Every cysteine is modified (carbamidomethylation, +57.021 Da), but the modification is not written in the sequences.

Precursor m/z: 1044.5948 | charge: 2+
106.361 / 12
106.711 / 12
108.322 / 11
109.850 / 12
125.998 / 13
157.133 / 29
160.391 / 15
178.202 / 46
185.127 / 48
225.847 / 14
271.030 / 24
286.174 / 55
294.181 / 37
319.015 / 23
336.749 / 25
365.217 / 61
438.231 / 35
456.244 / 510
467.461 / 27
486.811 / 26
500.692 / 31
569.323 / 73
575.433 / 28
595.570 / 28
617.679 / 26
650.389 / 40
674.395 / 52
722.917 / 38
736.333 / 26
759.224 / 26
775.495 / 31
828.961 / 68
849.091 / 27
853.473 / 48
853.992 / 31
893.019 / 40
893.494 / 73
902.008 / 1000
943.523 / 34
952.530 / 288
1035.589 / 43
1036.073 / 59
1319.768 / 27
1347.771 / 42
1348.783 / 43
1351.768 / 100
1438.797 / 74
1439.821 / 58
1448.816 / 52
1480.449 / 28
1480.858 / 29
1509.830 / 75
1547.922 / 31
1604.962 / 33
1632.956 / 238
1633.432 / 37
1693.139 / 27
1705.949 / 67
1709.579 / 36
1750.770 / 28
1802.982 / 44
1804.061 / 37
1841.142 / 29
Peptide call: AITPPVASPVGRPLYLPPDK
Confidence in the match: fairly high
Runners-up: none found
Chemical formula: C98H158N24O26
Calculated monoisotopic mass: 2087.1779 Da
Precursor error: -1.4 ppm
Peak labels: a2 (157.133), b2 (185.127), b3 (286.174), int. PPV (294.181), b4-H2O (365.217), y4-H2O (438.231), y4 (456.244), y5 (569.323), b7 (650.389), y16++ (853.473), y17-NH3++ (893.494), y17++ (902.008), y18-H2O++ (943.523), y18++ (952.530), parent-H2O++ (1035.589), parent-NH3++ (1036.073), y12 (1351.768), y13 (1438.797), y14 (1509.830), b16 (1632.956), y16 (1705.949), y17 (1802.982)

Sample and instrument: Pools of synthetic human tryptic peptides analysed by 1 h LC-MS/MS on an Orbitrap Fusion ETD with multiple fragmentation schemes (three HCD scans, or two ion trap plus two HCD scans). Experimental condition: run type: standard. Fragmentation was done with HCD. Material: synthetic peptides.